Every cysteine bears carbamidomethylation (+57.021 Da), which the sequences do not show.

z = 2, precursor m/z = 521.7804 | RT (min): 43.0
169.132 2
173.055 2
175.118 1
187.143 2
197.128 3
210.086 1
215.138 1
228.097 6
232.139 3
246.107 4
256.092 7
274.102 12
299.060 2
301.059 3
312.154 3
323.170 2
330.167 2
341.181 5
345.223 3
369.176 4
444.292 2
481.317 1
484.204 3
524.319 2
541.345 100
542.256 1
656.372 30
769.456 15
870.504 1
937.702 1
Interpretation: DGTLDPVIGR
Reliability: 99%
Other possibilities: n/a
PTMs: none
Calculated monoisotopic mass: 1041.5455 Da
Mass error: +0.7 ppm
Cleavages seen: 8 of 9
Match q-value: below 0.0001
From protein: ATP-dependent Clp protease ATP-binding subunit ClpC (clpC, Q99W78)
Protein positions: 176-185
Precursor neutral mass: 1041.546 Da
Assignments:
  541.35 y5
  656.37 y6
  769.46 y7
  274.10 b3
  256.09 b3-18
  246.11 a3
  369.18 b4-18
  484.20 b5-18
  232.14 y2
  345.22 y3
  312.15 internal-DPV
  197.13 internal-PV
  169.13 internal-PV-28
  187.14 internal-TL-28
  330.17 internal-TLD
  173.06 b2
  444.29 y4
  524.32 y5-17
  870.50 y8
  215.14 internal-TL
  175.12 y1

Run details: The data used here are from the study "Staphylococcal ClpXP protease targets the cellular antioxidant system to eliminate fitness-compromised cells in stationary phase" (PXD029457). Organism: Staphylococcus aureus. Cleavage enzyme: trypsin. The spectra were recorded on Orbitrap Fusion Lumos.